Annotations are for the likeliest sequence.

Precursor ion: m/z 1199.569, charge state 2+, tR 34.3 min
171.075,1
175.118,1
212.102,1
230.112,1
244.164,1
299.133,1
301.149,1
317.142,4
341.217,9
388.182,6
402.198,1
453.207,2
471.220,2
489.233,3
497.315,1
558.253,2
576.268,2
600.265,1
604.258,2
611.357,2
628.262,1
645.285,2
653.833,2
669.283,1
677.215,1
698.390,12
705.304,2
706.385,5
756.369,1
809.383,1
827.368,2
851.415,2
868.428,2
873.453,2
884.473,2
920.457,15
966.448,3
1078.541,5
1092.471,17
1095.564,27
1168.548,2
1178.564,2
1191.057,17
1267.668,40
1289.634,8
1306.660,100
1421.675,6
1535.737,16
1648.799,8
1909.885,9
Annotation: 244.164 (y2), 341.217 (y3), 497.315 (y4), 611.357 (y5), 698.390 (y6), 884.473 (y7), 1095.564 (y9), 1306.660 (y11), 653.833 (y11^2), 1421.675 (y12), 1535.737 (y13), 1648.799 (y14), 868.428 (y15^2), 1909.885 (y17), 317.142 (b3), 388.182 (b4), 489.233 (b5), 576.268 (b6), 1092.471 (b11), 1078.541 (y9-NH3), 1289.634 (y11-NH3), 171.075 (b2-H2O), 299.133 (b3-H2O), 471.220 (b5-H2O), 558.253 (b6-H2O), 645.285 (b7-H2O), 1191.057 (precursor-NH3^2), 212.102 (int PN), 230.112 (int TQ), 301.149 (int TQA), 402.198 (int TQAT)
Best candidate: STQATSSSLNDPNPNWSNRPPK (0.99)
Elemental formula: C100H156N32O37; Calculated mass: 2397.1309 Da; Explained intensity: 76%; Bond coverage: 16 of 21; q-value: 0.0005; Observed mass: 2397.123 Da

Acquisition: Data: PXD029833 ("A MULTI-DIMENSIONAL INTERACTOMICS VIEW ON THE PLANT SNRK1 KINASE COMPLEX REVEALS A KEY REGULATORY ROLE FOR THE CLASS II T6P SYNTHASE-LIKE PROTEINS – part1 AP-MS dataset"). Source organism: Arabidopsis thaliana. Protein cleavage by trypsin.